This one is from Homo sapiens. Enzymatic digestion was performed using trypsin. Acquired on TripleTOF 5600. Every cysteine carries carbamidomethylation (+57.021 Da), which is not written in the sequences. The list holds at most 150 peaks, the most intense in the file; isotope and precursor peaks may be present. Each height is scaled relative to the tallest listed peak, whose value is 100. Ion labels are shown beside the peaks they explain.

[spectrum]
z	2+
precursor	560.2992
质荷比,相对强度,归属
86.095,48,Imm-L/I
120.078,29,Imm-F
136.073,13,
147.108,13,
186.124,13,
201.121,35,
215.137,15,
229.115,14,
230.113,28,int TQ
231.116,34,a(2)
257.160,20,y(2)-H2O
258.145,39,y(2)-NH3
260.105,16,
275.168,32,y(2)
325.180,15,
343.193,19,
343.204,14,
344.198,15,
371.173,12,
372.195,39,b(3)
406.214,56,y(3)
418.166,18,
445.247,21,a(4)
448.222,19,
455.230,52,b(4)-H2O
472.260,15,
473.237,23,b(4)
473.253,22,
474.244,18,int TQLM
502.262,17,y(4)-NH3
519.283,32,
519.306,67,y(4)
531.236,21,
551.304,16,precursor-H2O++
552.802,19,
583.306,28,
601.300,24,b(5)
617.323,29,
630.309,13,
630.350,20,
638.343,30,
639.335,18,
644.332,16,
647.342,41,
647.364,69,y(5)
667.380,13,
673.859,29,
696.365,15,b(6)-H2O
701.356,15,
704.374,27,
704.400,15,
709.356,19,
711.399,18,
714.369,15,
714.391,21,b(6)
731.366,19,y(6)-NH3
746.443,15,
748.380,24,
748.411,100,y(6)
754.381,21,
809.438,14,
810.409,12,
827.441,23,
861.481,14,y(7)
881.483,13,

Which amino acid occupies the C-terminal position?
Lysine, symbol K.

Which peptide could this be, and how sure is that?
(pyro)-QFLTQLMQK (confident)

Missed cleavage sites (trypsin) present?
None.

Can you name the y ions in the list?
y2, y3, y4, y5, y6 and y7.